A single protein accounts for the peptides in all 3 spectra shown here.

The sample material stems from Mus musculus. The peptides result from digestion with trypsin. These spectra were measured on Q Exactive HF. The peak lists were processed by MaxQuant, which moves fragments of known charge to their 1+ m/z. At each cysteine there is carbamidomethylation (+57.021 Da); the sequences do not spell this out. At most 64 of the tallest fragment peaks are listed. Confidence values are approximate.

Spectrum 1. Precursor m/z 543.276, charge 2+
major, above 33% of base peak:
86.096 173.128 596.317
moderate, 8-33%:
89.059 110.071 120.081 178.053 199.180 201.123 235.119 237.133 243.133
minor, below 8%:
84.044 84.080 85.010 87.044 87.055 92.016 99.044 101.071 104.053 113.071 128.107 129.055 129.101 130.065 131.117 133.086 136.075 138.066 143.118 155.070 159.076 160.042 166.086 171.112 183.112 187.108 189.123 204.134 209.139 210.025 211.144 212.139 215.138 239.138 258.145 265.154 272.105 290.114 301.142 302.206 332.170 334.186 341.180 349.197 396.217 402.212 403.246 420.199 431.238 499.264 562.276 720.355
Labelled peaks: y1 +F (166.09), y2 +V (265.15), y3 +H (402.21), y4 +P (499.26), y5 +P (596.32), b2 +SL (201.12), b3 +G (258.15), b2-H2O (183.11), b4-H2O (341.18), a2 (173.13), LG-CO internal (143.12), GT internal (159.08), LG internal (171.11), HV-CO internal (209.14), PH internal (235.12), HV internal (237.13), GTM-H2O internal (272.11), GTM internal (290.11), PPH internal (332.17), PHV internal (334.19), PPHV internal (431.24), Imm-L/I (86.10), Imm-M (104.05), Imm-H (110.07), Imm-F (120.08)
Putative peptide: SLGTMPPHVF
Est. probability: 0.99

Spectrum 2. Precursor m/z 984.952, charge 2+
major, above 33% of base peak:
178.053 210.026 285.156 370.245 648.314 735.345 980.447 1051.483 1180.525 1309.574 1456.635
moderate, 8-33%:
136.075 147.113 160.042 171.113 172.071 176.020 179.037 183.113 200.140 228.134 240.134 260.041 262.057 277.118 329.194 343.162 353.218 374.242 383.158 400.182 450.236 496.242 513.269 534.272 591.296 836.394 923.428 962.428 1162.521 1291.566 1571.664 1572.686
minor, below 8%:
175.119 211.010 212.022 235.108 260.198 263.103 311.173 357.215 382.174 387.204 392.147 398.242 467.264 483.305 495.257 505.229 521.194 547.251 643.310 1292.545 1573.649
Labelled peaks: y1 +K (147.11), y2 +L (260.20), y3 +N (374.24), y4 +C (534.27), y5 +G (591.30), y6 +G (648.31), y7 +S (735.35), y8 +T (836.39), y9 +S (923.43), y10 +G (980.45), y11 +A (1051.48), y12 +E (1180.53), y13 +E (1309.57), y14 +F (1456.64), y15 +D (1571.66), b2 +LG (171.11), b3 +N (285.16), b4 +I (398.24), b5 +D (513.27), y3-NH3 (357.22), y10-H2O (962.43), y12-H2O (1162.52), y13-H2O (1291.57), y13-NH3 (1292.55), b5-H2O (495.26), b5-NH3 (496.24), b6-NH3 (643.31), a4 (370.25), GN internal (172.07), NI-CO internal (200.14), NI internal (228.13), DF-CO internal (235.11), DF internal (263.10), FE internal (277.12), NID internal (343.16), DFE internal (392.15), GNID internal (400.18), IDFE internal (505.23)
Putative peptide: LGNIDFEEAGSTSGGCNLK
Est. probability: 0.99

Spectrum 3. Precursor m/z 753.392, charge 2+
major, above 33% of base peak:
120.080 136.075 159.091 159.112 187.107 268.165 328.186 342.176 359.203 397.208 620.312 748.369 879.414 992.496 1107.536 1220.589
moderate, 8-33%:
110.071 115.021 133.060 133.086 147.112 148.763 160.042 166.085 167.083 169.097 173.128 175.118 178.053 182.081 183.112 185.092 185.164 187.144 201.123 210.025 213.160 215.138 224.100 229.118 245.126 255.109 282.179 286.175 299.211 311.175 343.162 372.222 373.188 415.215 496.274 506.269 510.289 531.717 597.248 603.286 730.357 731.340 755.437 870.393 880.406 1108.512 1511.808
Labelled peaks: y1 +R (175.12), y3 +PS (359.20), y4 +F (506.27), y6 +GG (620.31), y7 +Q (748.37), y8 +M (879.41), y9 +L (992.50), b2 +VS (187.11), b3 +V (286.18), y2-NH3 (245.13), y3-NH3 (342.18), y6-NH3 (603.29), y7-H2O (730.36), y7-NH3 (731.34), b2-H2O (169.10), b3-H2O (268.17), b5-H2O (496.27), a2 (159.11), PS-H2O internal (167.08), PS internal (185.09), VL-CO internal (185.16), LD-CO internal (201.12), VL internal (213.16), LD internal (229.12), VLD internal (328.19), LMQ internal (373.19), SVLD internal (415.22), Imm-F (120.08)
Putative peptide: VSVLDLMQGGFPSR
Est. probability: 0.99

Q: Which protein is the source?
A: Unconventional myosin-VI (Myo6, Q64331).

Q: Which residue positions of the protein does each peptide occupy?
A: SLGTMPPHVF (119-128), LGNIDFEEAGSTSGGCNLK (347-365), VSVLDLMQGGFPSR (695-708).

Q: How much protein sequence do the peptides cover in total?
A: 43 of 1262 residues (3%).